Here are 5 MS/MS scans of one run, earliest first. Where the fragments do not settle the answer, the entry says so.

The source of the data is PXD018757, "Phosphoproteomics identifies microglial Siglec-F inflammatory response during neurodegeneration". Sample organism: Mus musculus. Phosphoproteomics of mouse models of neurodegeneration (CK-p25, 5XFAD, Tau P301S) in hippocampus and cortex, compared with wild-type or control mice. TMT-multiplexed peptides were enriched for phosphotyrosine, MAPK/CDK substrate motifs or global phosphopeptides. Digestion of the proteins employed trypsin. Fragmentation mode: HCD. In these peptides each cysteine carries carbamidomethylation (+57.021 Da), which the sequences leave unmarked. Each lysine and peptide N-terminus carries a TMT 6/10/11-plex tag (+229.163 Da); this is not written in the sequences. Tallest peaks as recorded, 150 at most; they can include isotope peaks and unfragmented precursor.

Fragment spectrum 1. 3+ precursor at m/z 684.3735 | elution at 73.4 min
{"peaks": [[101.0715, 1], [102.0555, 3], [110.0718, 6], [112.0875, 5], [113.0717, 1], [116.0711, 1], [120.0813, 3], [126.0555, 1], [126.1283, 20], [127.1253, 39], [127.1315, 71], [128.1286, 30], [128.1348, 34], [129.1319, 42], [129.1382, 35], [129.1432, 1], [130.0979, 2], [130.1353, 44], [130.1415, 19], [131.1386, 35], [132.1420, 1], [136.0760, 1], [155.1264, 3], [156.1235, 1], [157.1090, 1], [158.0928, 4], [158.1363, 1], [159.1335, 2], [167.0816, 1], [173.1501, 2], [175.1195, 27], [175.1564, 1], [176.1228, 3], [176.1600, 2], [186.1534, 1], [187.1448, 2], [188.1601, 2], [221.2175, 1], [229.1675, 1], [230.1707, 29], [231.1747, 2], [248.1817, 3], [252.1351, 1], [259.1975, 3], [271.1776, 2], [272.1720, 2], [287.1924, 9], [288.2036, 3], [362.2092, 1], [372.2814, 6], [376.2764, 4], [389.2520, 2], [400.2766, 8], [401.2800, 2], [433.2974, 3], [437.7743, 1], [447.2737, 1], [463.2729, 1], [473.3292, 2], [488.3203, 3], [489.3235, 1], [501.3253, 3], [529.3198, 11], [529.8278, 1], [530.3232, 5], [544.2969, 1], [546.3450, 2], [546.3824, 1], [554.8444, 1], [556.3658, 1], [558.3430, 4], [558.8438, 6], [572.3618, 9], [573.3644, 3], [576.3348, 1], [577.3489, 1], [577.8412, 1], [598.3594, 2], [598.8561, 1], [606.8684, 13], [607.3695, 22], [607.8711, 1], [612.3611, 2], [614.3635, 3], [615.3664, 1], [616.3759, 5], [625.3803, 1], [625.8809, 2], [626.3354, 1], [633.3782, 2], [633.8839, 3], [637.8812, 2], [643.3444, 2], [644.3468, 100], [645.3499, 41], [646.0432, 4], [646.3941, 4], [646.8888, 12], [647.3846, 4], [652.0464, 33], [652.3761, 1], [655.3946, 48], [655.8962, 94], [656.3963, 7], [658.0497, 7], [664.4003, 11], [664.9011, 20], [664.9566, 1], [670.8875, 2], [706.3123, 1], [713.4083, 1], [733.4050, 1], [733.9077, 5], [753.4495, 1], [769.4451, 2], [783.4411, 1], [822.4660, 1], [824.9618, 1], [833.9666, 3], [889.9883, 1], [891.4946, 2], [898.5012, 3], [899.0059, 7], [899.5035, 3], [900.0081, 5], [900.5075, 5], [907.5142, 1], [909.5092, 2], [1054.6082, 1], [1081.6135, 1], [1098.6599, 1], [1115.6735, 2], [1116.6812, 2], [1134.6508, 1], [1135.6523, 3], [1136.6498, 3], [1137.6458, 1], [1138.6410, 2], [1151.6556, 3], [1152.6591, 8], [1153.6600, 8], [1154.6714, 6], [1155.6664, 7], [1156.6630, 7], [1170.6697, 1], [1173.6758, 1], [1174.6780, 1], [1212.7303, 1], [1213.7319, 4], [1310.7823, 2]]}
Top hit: GLEDPPGSKGS[+79.9663]VTLR
Match probability: 70%
Not ruled out: GLEDPPGS[+79.9663]KGSVTLR (25%)
What each peak is, taking the likeliest candidate: y_1 175.1195; y_2 288.2036; y_3 389.2520; y_4 488.3203; b_1 287.1924; b_2 400.2766; b_3 529.3198; b_4 644.3468; y_1-H2O 157.1090; y_1-NH3 158.0928; y_2-NH3 271.1776; y_6-H3PO4 614.3635; y_8-H3PO4++ 529.8278; y_9-H3PO4 1115.6735; y_9-H3PO4++ 558.3430; y_10-H3PO4 1212.7303; y_10-H3PO4++ 606.8684; y_11-H3PO4++ 655.3946; y_14-H3PO4++ 833.9666; b_4-H2O 626.3354; b_11-H3PO4++ 733.4050; a_1 259.1975; a_2 372.2814; a_3 501.3253; PPG internal 252.1351; PGSKG internal 656.3963; PPGSKG internal 753.4495; Imm-E 102.0555; Imm-R-NH3 112.0875; cleaved tag 230.1707; tag reporter 126.1283; tag reporter 127.1253; tag reporter 127.1315; tag reporter 128.1286; tag reporter 128.1348; tag reporter 129.1319; tag reporter 129.1382; tag reporter 129.1432; tag reporter 130.1353; tag reporter 130.1415; tag reporter 131.1386; tag reporter iso1 132.1420; y_1 iso1 176.1228; cleaved tag iso1 231.1747; b_2 iso1 401.2800; y_4 iso1 489.3235; b_3 iso1 530.3232; y_6-H3PO4 iso1 615.3664; b_4 iso1 645.3499; y_9-H3PO4 iso1 1116.6812

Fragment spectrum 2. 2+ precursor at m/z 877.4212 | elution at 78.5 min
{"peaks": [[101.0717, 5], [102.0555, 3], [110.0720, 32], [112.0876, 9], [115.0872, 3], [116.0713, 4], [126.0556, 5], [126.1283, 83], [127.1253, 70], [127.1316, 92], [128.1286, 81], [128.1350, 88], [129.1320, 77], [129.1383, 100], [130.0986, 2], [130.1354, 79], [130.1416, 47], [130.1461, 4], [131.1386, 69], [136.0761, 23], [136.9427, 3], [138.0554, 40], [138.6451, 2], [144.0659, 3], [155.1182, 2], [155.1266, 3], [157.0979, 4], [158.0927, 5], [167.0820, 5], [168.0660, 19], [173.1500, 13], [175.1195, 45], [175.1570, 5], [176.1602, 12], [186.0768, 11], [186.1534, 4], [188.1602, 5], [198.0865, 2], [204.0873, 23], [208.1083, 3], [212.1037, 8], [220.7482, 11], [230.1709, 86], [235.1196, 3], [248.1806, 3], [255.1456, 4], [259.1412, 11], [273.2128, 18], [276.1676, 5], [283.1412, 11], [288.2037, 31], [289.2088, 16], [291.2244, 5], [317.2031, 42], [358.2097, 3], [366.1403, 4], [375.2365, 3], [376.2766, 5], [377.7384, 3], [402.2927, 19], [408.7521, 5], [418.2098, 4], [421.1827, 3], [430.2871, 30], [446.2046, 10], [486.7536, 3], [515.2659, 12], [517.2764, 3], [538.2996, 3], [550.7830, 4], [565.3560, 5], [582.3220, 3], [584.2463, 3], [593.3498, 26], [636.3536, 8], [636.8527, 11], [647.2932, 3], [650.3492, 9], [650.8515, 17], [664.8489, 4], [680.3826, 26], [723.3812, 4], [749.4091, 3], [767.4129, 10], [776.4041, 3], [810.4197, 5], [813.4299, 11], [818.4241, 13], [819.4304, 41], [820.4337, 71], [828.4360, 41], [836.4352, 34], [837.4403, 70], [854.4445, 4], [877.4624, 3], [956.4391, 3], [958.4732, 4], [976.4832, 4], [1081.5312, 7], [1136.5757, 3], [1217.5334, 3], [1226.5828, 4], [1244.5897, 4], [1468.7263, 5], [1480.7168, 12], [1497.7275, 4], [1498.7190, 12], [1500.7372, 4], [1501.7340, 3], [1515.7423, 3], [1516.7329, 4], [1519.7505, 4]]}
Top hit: SLYSSS[+79.9663]PGGAYVTR
Match probability: 95%
Monoisotopic mass: 1752.8287 Da | Backbone bonds with an ion: 11 of 13
What each peak is: y_1 175.1195; y_2 276.1676; y_3 375.2365; y_4 538.2996; y_7 723.3812; y_8 820.4337; b_1 317.2031; b_2 430.2871; b_3 593.3498; b_4 680.3826; b_5 767.4129; y_1-NH3 158.0927; y_2-NH3 259.1412; y_3-NH3 358.2097; y_10-H3PO4 976.4832; y_12-H3PO4 1226.5828; b_5-H2O 749.4091; b_6-H3PO4 836.4352; a_2 402.2927; a_3 565.3560; p-H3PO4++ 828.4360; PGG internal 212.1037; PGGA internal 283.1412; PGGAY internal 446.2046; Imm-R-NH3 112.0876; Imm-Y 136.0761; cleaved tag 230.1709; tag reporter 126.1283; tag reporter 127.1253; tag reporter 127.1316; tag reporter 128.1286; tag reporter 128.1350; tag reporter 129.1320; tag reporter 129.1383; tag reporter 130.1354; tag reporter 130.1416; tag reporter 130.1461; tag reporter 131.1386

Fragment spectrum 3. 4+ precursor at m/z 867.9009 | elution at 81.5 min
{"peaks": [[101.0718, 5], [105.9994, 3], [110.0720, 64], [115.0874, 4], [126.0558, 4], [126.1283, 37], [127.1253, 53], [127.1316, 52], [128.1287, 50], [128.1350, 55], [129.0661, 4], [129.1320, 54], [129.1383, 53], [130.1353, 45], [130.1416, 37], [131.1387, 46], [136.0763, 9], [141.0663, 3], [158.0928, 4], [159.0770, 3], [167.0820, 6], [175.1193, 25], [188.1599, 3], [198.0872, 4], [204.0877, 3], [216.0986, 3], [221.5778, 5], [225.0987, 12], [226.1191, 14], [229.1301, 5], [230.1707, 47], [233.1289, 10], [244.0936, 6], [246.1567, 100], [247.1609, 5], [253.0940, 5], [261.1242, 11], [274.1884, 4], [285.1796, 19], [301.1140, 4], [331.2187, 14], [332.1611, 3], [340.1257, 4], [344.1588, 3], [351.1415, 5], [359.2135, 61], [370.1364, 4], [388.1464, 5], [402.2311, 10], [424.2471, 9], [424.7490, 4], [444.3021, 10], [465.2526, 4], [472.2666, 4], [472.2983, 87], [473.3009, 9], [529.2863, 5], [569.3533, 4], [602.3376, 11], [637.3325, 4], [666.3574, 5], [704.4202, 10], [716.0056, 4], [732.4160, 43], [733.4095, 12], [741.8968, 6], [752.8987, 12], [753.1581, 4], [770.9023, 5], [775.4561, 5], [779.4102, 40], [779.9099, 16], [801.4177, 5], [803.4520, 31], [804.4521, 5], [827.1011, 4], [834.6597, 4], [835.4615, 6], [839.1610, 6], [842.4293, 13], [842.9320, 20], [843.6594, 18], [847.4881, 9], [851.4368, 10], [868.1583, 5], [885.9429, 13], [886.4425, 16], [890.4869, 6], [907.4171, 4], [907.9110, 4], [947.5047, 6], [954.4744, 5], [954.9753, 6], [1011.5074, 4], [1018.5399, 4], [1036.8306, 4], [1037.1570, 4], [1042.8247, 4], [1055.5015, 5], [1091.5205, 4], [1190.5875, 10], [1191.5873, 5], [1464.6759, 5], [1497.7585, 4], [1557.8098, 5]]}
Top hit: ELPYASGAGDASDHSGS[+79.9663]PEQQLDEKDAR
Match probability: 75%
Not ruled out: ELPYASGAGDASDHS[+79.9663]GSPEQQLDEKDAR (15%)
What each peak is, taking the likeliest candidate: y_1 175.1193; y_2 246.1567; y_5 847.4881; y_5++ 424.2471; y_8++ 602.3376; y_9++ 666.3574; y_11 1557.8098; y_11++ 779.4102; b_1 359.2135; b_2 472.2983; b_3 569.3533; b_4 732.4160; b_5 803.4520; b_6 890.4869; b_7 947.5047; b_8 1018.5399; b_10 1190.5875; y_1-NH3 158.0928; y_2-NH3 229.1301; y_3-NH3 344.1588; y_11-NH3++ 770.9023; y_13-H3PO4++ 842.4293; y_14-H3PO4++ 885.9429; y_15-H3PO4++ 954.4744; y_17-H3PO4++ 1055.5015; b_17-H3PO4++ 907.4171; a_1 331.2187; a_2 444.3021; a_4 704.4202; a_5 775.4561; GA internal 129.0661; AS-H2O internal 141.0663; AS internal 159.0770; ASG-H2O internal 198.0872; ASG internal 216.0986; HS internal 225.0987; PY-CO internal 233.1289; AGD internal 244.0936; DH internal 253.0940; PY internal 261.1242; GAGD internal 301.1140; PYA internal 332.1611; SDH internal 340.1257; Imm-Q 101.0718; Imm-H 110.0720; Imm-Y 136.0763; cleaved tag 230.1707; tag reporter 126.1283; tag reporter 127.1253; tag reporter 127.1316; tag reporter 128.1287; tag reporter 128.1350; tag reporter 129.1320; tag reporter 129.1383; tag reporter 130.1353; tag reporter 130.1416; tag reporter 131.1387; y_2 iso1 247.1609; y_5++ iso1 424.7490; b_2 iso1 473.3009; y_11++ iso1 779.9099; b_5 iso1 804.4521; y_13-H3PO4++ iso1 842.9320; y_14-H3PO4++ iso1 886.4425; b_17-H3PO4++ iso1 907.9110; y_15-H3PO4++ iso1 954.9753; b_10 iso1 1191.5873

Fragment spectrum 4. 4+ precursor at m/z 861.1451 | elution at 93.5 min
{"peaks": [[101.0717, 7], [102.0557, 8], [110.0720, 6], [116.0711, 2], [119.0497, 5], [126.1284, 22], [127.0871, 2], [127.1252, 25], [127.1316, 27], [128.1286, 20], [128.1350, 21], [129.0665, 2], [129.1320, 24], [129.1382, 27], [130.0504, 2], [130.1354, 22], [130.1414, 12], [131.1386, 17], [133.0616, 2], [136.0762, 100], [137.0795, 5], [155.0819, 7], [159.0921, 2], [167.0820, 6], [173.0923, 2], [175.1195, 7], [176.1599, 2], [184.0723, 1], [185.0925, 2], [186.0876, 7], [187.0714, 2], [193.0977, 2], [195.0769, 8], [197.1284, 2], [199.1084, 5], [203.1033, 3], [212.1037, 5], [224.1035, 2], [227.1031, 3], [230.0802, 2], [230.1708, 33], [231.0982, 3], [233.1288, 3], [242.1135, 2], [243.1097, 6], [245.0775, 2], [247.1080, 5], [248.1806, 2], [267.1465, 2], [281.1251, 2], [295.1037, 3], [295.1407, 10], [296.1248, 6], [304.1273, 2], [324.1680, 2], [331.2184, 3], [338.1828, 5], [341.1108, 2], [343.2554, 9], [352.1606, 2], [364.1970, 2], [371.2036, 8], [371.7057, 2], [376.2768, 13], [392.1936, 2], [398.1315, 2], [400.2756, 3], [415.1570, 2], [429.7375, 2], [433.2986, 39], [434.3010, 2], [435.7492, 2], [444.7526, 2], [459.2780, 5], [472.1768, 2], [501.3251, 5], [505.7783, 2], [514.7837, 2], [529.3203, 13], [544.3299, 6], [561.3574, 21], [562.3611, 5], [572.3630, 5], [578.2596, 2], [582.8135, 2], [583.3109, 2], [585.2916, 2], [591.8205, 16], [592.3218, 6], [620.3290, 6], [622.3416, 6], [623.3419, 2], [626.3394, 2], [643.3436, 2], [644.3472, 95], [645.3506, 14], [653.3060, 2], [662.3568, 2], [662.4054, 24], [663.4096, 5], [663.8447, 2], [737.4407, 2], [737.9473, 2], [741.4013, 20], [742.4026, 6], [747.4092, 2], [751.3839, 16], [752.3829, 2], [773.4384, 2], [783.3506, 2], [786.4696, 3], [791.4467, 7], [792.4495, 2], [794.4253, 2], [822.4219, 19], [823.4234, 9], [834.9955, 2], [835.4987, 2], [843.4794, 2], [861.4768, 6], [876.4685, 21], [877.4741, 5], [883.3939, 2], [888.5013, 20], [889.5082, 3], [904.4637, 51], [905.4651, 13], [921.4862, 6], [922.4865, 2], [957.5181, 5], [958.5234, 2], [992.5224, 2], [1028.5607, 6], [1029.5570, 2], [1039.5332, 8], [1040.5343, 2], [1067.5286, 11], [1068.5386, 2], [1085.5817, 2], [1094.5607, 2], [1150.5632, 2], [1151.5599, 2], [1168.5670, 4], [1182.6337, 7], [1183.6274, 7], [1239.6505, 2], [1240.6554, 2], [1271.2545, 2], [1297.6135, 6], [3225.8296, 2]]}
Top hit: LGEDPYYTENGGGQGYSSGPGAS[+79.9663]PETQGK
Match probability: 99%
Monoisotopic mass: 3440.5451 Da | Backbone bonds with an ion: 15 of 28
What each peak is: y_1 376.2768; y_2 433.2986; y_3 561.3574; y_4 662.4054; y_5 791.4467; y_6 888.5013; y_6++ 444.7526; b_1 343.2554; b_2 400.2756; b_3 529.3203; b_4 644.3472; b_5 741.4013; b_6 904.4637; b_7 1067.5286; b_8 1168.5670; b_9 1297.6135; y_3-NH3 544.3299; y_5-H2O 773.4384; y_6-H2O++ 435.7492; y_7-H3PO4 957.5181; y_8-H3PO4 1028.5607; y_8-H3PO4++ 514.7837; y_9-H3PO4 1085.5817; y_10-H3PO4 1182.6337; y_10-H3PO4++ 591.8205; y_11-H3PO4 1239.6505; y_11-H3PO4++ 620.3290; y_12-H3PO4++ 663.8447; b_4-H2O 626.3394; b_8-H2O 1150.5632; a_3 501.3251; a_6 876.4685; a_7 1039.5332; GP-CO internal 127.0871; GA internal 129.0665; GP internal 155.0819; GQ internal 186.0876; GE internal 187.0714; PE-CO internal 199.1084; TE-CO internal 203.1033; GPG internal 212.1037; SGP-H2O internal 224.1035; PE internal 227.1031; TE internal 231.0982; SGP internal 242.1135; GGQ internal 243.1097; ED internal 245.0775; Imm-Q 101.0717; Imm-E 102.0557; Imm-Y 136.0762; cleaved tag 230.1708; tag reporter 126.1284; tag reporter 127.1252; tag reporter 127.1316; tag reporter 128.1286; tag reporter 128.1350; tag reporter 129.1320; tag reporter 129.1382; tag reporter 130.1354; tag reporter 130.1414; tag reporter 131.1386; Imm-Y iso1 137.0795; y_2 iso1 434.3010; y_3 iso1 562.3611; y_10-H3PO4++ iso1 592.3218; b_4 iso1 645.3506; y_4 iso1 663.4096; b_5 iso1 742.4026; y_5 iso1 792.4495; a_6 iso1 877.4741; y_6 iso1 889.5082; b_6 iso1 905.4651; y_7-H3PO4 iso1 958.5234; y_8-H3PO4 iso1 1029.5570; a_7 iso1 1040.5343; b_7 iso1 1068.5386; b_8-H2O iso1 1151.5599; y_10-H3PO4 iso1 1183.6274; y_11-H3PO4 iso1 1240.6554

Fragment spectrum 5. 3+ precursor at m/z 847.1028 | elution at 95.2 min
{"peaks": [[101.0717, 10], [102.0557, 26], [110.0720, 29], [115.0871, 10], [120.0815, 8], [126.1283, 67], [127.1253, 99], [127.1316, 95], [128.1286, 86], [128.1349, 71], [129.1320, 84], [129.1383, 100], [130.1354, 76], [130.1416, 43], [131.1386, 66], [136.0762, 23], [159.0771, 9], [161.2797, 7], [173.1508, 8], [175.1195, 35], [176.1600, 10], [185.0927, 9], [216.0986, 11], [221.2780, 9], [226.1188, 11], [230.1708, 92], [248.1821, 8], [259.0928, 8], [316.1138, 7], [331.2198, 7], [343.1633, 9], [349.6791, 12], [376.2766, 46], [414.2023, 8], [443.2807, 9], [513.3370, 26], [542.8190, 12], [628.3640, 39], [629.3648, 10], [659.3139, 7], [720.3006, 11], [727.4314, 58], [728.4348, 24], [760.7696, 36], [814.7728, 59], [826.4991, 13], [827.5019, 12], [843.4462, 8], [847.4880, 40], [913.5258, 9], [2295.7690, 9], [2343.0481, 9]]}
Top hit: GVGGAGVVSADEEVQTLS[+79.9663]GSVRR
Match probability: 35%
Not ruled out: GVGGAGVVSADEEVQTLSGS[+79.9663]VRR (30%); GVGGAGVVSADEEVQT[+79.9663]LSGSVRR (20%)
What each peak is, taking the likeliest candidate: y_1 175.1195; y_2 331.2198; b_3 443.2807; b_6 628.3640; b_7 727.4314; b_8 826.4991; b_9 913.5258; y_10-H3PO4++ 542.8190; ADE internal 316.1138; Imm-Q 101.0717; Imm-E 102.0557; cleaved tag 230.1708; tag reporter 126.1283; tag reporter 127.1253; tag reporter 127.1316; tag reporter 128.1286; tag reporter 128.1349; tag reporter 129.1320; tag reporter 129.1383; tag reporter 130.1354; tag reporter 130.1416; tag reporter 131.1386; b_6 iso1 629.3648; b_7 iso1 728.4348; b_8 iso1 827.5019